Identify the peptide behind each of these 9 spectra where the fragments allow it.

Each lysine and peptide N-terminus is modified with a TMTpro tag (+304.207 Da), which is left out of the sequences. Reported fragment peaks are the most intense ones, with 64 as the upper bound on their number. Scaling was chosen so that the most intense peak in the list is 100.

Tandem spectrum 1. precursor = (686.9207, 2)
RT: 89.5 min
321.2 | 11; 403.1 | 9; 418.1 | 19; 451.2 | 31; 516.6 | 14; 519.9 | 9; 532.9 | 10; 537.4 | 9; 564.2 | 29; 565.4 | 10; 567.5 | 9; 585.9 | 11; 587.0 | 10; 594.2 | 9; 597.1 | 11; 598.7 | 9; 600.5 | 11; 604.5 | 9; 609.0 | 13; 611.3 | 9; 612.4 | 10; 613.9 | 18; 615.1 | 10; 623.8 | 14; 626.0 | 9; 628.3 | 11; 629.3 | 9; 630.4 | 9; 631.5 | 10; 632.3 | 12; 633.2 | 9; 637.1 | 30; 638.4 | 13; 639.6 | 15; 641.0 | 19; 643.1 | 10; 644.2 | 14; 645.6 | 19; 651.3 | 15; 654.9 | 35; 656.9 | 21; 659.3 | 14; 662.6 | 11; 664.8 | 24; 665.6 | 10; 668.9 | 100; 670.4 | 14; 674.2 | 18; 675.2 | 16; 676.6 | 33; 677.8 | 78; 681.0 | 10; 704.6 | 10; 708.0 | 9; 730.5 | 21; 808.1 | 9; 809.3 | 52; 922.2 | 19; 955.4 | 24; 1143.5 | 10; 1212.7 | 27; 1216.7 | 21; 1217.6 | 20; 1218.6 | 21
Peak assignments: nothing assigned
Peptide: no confident match

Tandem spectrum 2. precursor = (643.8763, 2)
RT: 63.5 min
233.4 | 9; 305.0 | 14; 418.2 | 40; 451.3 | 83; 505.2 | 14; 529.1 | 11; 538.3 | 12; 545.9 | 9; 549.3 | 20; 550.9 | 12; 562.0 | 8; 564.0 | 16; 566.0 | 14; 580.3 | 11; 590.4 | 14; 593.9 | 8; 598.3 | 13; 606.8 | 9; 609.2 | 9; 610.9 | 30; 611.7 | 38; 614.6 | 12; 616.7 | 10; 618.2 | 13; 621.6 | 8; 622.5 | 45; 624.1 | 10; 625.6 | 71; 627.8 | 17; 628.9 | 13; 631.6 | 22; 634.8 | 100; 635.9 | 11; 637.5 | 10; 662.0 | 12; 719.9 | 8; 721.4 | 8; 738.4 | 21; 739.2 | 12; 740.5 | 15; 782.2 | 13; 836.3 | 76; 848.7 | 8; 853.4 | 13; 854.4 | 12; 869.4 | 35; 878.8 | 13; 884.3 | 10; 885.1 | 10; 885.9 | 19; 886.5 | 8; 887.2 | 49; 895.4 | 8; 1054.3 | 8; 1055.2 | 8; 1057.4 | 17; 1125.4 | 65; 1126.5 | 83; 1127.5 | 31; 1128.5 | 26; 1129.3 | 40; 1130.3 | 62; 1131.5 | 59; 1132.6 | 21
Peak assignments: nothing assigned
Peptide: unknown

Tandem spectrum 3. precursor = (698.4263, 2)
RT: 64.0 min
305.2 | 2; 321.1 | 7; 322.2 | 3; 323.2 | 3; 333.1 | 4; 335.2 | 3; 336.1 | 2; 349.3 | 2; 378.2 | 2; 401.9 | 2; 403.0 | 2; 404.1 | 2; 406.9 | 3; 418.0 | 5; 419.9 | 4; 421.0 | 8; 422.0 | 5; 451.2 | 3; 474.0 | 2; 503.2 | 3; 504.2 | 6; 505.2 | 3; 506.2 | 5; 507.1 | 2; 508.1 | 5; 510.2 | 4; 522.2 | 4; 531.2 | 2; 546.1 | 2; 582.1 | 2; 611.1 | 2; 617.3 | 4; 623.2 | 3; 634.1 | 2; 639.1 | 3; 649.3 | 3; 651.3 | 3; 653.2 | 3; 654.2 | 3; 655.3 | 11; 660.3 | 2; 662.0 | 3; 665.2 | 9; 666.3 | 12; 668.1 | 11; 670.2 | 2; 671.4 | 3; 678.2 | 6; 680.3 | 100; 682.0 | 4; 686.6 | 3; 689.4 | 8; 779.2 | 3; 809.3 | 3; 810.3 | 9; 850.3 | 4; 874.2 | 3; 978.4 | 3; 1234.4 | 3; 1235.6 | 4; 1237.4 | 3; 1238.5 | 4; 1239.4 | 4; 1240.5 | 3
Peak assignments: 451.2: y1, 522.2: y2, 651.3: y3, 850.3: y6, 978.4: y7, 546.1: b2, 617.3: b3, 504.2: y2-H2O
Peptide: IQAGAEAK
Posterior probability: 55%
Other candidates: other, probability 45%

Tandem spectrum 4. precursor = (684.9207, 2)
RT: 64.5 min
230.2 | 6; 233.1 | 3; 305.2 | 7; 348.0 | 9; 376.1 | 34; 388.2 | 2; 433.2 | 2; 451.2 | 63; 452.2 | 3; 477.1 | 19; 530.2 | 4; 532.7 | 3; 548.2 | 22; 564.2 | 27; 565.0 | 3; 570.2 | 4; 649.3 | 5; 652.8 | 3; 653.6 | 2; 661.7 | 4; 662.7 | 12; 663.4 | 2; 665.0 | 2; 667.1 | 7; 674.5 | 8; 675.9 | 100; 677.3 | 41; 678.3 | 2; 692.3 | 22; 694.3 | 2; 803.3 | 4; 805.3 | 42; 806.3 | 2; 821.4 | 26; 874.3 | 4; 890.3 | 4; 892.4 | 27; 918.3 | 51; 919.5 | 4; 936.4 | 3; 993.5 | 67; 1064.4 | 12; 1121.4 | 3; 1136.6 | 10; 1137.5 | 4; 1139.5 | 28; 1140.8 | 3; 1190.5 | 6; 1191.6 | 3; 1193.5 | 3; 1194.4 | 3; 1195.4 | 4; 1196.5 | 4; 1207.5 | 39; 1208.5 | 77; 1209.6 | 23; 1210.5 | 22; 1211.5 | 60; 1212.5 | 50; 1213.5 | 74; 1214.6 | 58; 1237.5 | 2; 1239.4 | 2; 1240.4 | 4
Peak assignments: nothing assigned
Peptide: no peptide assigned

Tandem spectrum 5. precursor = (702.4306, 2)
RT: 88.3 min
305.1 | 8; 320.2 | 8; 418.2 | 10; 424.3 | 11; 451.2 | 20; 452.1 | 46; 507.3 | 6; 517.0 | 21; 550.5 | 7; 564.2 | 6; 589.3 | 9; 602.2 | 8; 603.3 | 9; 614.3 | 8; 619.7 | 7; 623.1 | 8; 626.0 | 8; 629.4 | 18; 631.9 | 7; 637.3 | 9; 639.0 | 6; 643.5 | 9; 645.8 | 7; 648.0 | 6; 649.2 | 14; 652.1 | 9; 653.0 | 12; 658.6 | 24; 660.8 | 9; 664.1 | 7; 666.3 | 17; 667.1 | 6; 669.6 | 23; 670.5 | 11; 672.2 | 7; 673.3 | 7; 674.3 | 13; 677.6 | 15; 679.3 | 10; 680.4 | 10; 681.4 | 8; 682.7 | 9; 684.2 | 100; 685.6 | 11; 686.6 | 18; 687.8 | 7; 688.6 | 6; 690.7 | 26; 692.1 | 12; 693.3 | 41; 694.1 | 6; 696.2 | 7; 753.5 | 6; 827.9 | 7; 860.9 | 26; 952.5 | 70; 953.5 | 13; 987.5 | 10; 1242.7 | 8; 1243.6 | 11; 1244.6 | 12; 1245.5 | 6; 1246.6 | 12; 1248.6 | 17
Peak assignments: 451.2: y1, 564.2: y2, 952.5: y6, 452.1: b1, 424.3: a1, 693.3: prec-H2O 2+
Peptide: FPGAYLK
Posterior probability: 35%
Other candidates: other, probability 65%

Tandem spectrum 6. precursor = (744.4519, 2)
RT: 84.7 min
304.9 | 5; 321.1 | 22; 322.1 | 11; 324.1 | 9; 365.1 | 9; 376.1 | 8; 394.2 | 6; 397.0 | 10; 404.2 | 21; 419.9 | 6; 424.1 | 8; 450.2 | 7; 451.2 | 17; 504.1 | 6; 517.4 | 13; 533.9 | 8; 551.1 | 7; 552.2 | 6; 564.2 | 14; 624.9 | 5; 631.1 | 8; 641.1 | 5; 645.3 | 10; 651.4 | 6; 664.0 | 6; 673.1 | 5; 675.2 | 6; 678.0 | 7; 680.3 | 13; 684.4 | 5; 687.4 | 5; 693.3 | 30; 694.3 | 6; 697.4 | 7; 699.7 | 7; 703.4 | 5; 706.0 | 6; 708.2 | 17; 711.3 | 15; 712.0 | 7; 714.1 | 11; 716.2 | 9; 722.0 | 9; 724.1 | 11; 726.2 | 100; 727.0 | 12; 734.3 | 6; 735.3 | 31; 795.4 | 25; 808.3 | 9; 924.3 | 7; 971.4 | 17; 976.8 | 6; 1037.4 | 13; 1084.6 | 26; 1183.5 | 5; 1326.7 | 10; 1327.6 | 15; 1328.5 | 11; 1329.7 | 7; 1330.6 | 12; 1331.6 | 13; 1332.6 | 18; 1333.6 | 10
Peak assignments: nothing assigned
Peptide: not identified

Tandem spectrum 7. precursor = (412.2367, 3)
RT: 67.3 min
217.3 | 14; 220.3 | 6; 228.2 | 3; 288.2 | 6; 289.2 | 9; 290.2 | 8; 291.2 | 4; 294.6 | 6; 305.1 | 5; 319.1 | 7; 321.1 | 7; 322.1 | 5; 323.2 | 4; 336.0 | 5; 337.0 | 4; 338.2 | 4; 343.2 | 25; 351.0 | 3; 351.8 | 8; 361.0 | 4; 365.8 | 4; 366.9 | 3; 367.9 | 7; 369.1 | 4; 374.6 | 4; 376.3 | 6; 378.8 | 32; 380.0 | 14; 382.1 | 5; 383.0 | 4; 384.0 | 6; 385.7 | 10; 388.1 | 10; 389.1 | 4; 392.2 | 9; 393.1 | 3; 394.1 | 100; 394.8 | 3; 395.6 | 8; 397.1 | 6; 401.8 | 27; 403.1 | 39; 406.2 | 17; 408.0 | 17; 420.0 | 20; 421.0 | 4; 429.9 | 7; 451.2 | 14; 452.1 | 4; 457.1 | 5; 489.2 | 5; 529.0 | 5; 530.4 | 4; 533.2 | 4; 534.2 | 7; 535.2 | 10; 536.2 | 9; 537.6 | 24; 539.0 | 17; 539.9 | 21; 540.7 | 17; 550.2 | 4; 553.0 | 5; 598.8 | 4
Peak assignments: nothing assigned
Peptide: unassigned

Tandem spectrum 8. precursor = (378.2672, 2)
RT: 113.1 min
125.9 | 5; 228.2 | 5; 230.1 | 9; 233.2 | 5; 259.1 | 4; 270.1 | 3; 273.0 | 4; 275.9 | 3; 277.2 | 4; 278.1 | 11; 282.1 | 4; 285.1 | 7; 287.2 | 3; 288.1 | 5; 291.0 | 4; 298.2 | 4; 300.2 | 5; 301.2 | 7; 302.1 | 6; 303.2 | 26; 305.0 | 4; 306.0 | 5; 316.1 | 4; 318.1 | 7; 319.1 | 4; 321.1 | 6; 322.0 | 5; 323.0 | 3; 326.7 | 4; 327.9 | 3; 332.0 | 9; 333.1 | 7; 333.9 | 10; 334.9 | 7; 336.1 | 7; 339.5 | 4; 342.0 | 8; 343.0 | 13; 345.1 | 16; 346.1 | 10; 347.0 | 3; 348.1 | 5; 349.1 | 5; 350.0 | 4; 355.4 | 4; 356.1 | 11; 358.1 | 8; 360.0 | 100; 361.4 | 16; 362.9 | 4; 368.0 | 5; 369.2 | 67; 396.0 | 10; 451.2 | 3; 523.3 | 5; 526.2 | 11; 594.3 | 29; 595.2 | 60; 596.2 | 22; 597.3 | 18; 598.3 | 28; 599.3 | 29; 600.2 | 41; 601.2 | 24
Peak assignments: nothing assigned
Peptide: unidentified

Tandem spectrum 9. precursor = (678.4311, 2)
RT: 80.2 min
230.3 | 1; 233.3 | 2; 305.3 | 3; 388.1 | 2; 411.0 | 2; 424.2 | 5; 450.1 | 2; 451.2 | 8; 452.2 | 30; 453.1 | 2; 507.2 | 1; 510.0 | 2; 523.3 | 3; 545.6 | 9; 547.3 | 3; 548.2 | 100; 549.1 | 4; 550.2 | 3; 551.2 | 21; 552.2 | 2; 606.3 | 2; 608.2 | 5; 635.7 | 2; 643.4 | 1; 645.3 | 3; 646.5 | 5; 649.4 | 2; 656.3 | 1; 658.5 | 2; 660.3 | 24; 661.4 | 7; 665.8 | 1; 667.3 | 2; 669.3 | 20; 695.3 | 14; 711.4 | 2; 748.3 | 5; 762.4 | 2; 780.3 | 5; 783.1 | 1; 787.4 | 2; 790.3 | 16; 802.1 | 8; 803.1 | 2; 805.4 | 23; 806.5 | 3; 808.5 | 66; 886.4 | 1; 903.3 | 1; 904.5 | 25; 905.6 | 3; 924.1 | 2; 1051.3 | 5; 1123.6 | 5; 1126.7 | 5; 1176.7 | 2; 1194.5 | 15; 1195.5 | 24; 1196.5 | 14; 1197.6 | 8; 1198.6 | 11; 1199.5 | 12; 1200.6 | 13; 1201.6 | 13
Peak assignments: nothing assigned
Peptide: not identified

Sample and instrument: The sample originates from Homo sapiens. Sample conditions: strain: THP-1; material: cells, anti-FLAG immunoprecipitate; treatment: anti-FLAG pull-down; mixed bait: parental, FLAG-KANSL2, FLAG-KANSL3, FLAG-KAT8. Proteins were subjected to digestion with trypsin. MS2 spectra: CID, acquired on Orbitrap Fusion Lumos. The fragment scans are low resolution (about ±0.5 m/z).